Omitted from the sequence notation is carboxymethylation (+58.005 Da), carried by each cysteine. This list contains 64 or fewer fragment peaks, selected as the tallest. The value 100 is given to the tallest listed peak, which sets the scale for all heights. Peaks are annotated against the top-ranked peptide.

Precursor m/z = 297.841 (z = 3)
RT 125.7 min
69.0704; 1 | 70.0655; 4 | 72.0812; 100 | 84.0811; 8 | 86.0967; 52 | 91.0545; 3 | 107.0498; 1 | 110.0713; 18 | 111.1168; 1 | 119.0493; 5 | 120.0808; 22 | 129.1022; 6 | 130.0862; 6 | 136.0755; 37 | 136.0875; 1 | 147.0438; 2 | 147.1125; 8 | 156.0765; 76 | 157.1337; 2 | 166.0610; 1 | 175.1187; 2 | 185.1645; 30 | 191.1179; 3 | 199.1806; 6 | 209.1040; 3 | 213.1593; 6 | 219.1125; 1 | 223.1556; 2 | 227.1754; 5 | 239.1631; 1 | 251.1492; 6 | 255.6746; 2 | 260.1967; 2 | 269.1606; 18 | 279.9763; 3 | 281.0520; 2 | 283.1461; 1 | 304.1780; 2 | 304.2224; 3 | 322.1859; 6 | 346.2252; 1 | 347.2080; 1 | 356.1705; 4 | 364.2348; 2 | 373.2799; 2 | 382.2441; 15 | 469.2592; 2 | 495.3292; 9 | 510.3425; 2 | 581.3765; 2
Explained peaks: 84.0811 is imm. K-NH3, 86.0967 is imm. L/I, 110.0713 is imm. H, 120.0808 is imm. F, 129.1022 is y1-H2O, 130.0862 is y1-NH3, 136.0755 is imm. Y, 147.1125 is y1, 255.6746 is y4 2+, 260.1967 is y2, 283.1461 is a2, 322.1859 is int(AHI), 356.1705 is int(FAH), 364.2348 is int(HII), 373.2799 is y3, 510.3425 is y4, 581.3765 is y5
Candidate sequences:
* YFAHIIK (prob. 0.99)
Molecular formula: C45H66N10O9
Matched intensity: 36%
Cleavages seen: 5 of 6
Neutral mass: 890.501 Da
Order not fixed by the main ion series: Y1-F2

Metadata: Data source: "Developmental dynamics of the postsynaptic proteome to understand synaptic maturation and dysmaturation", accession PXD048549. The study's record names Callithrix jacchus and Mus musculus. Sample conditions: health: normal; time: adult; extract: postsynaptic density fraction. The sample was digested using trypsin. Spectra were recorded on Q Exactive HF-X using HCD fragmentation.